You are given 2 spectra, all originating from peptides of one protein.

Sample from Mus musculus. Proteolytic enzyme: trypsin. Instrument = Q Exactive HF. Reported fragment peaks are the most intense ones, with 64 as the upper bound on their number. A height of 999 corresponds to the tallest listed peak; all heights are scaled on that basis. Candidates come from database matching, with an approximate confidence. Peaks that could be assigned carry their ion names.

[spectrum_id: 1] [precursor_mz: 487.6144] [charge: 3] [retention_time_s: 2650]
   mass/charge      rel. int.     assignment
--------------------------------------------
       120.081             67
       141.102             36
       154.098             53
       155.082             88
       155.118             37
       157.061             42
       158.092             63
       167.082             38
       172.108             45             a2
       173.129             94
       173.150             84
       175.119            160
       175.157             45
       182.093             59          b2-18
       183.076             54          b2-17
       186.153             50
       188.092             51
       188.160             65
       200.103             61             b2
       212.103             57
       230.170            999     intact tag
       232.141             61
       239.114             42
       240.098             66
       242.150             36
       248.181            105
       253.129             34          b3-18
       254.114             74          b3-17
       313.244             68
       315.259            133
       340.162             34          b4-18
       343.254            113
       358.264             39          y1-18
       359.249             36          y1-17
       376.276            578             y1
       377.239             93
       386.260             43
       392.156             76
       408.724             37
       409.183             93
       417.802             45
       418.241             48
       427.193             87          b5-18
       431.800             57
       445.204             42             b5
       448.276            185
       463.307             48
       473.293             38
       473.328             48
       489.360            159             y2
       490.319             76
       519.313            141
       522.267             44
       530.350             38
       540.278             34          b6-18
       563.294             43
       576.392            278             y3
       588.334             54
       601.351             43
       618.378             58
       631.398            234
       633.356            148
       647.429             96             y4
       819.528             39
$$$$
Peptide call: QAASSLQQASLK[TMT6plex]
Conf.: very strong
Runners-up: none

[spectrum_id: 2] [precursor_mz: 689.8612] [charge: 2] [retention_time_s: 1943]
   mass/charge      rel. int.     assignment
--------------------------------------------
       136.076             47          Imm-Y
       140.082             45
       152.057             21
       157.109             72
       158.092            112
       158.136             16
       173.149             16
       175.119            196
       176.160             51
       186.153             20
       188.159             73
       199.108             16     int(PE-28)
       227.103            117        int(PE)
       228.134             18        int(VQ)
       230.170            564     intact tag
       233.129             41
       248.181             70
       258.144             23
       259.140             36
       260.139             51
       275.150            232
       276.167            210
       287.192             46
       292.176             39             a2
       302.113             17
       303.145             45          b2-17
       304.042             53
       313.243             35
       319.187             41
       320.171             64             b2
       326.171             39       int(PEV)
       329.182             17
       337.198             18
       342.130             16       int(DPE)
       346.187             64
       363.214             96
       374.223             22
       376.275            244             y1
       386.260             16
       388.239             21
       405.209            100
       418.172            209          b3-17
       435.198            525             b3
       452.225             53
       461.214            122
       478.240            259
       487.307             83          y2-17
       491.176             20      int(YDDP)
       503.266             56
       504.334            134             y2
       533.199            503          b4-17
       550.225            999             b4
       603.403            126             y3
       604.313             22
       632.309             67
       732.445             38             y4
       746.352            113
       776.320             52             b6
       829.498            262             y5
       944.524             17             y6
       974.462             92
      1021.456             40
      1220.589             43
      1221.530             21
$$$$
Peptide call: RYDDPEVQK[TMT6plex]
Conf.: very strong
Runners-up: none

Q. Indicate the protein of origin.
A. Stress-70 protein, mitochondrial (Hspa9, P38647).

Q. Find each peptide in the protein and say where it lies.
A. RYDDPEVQK (127-135), QAASSLQQASLK (635-646).

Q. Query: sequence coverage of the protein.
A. They cover 21 of 679 residues (3%).